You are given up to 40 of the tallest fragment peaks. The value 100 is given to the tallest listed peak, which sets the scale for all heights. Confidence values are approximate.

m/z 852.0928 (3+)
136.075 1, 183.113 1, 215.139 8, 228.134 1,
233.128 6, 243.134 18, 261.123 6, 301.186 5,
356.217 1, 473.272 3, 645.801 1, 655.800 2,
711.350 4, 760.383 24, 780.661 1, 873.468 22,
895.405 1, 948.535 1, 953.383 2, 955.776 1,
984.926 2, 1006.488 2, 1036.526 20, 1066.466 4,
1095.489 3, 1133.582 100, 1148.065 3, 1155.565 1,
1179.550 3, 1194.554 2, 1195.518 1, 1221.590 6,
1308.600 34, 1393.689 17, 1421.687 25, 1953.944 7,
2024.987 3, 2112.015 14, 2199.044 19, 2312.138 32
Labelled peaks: 136.075 (immonium Y), 215.139 (a(2)), 228.134 (y(5)-18^2+), 233.128 (PY-28 internal), 243.134 (b(2)), 261.123 (PY internal), 301.186 (y(3)), 356.217 (b(3)), 473.272 (y(5)), 760.383 (y(8)), 873.468 (y(9)), 1036.526 (y(10)), 1095.489 (b(10)), 1133.582 (y(11)), 1148.065 (y(22)-17^2+), 1194.554 (b(11)), 1308.600 (b(12)), 1393.689 (a(13)), 1421.687 (b(13)), 1953.944 (y(18)), 2024.987 (y(19)), 2112.015 (y(20)), 2199.044 (y(21)), 2312.138 (y(22))
Shortlist:
1. IELSSAQQTDVNLPYITADATGPK and a sodium ion in place of a proton (+21.982 Da), position not fixed by the fragments (0.90)
Neutral mass: 2553.257 Da

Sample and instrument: The protease here was trypsin. The instrument in this experiment was Orbitrap Fusion Lumos. Multiply charged fragments may be listed at their singly charged m/z, since the data were charge-deconvoluted.